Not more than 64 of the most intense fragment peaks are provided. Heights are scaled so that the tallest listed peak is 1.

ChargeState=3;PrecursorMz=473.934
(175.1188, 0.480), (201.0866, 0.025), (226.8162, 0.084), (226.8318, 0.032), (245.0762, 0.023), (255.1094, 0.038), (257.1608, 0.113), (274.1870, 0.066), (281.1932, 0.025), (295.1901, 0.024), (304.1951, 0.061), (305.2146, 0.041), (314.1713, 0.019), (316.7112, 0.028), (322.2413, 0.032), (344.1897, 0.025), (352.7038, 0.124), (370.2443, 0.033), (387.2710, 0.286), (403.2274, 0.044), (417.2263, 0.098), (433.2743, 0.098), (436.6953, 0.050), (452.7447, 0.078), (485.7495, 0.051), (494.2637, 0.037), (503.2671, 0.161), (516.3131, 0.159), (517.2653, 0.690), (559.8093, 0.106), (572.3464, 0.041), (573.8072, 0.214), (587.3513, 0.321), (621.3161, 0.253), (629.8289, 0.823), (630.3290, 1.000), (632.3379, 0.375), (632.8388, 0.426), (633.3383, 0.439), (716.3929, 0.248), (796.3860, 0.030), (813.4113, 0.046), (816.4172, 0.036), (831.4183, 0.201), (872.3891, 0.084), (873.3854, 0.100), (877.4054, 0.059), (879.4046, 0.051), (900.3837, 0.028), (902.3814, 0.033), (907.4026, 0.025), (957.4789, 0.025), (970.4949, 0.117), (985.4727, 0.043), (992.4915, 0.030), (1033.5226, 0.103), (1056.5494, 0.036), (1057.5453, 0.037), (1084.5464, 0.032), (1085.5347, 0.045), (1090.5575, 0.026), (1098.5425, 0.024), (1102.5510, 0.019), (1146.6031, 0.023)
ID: [TMTpro]-QRDEAEIVR
Confidence: confident
Other possibilities: none in contention
Modifications: a TMTpro tag on the N-terminus
Molecular formula: C53[13C]7H103N17[15N]2O20
Monoisotopic mass: 1418.7802 Da
Intensity explained: 45%
Cleavages seen: 8 of 8
Protein match: Peptide methionine sulfoxide reductase MsrA (msrA, Q6MP12)
Taxon: Bdellovibrio bacteriovorus
Precursor neutral mass: 1418.780 Da
Order not shown by the fragments: none
Marked peaks: {"y1": 175.1188, "y2": 274.1870, "y3": 387.2710, "y4": 516.3131, "y5": 587.3513, "y6": 716.3929, "y7": 831.4183, "y8++": 494.2637, "b1": 433.2743, "b2++": 295.1901, "b3++": 352.7038, "b4++": 417.2263, "b5++": 452.7447, "b6": 1033.5226, "b6++": 517.2653, "b7": 1146.6031, "b7++": 573.8072, "y2-NH3": 257.1608, "y3-NH3": 370.2443, "y7-H2O": 813.4113, "y8-NH3": 970.4949, "y8-NH3++": 485.7495, "b2-NH3": 572.3464, "b3-NH3++": 344.1897, "b4-NH3": 816.4172, "internal EA": 201.0866, "internal DE": 245.0762, "internal AEI": 314.1713, "cleaved tag": 305.2146}

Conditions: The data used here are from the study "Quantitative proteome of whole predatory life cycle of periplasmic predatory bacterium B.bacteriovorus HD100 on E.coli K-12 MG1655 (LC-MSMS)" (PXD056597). The sample was prepared from Bdellovibrio bacteriovorus HD100. The sample: strain: HD100 and K-12 MG1655; material: cell pellet; genotype: wild type; medium: Ca/HEPES buffer. Protease: trypsin. Instrument used: Orbitrap Fusion Lumos.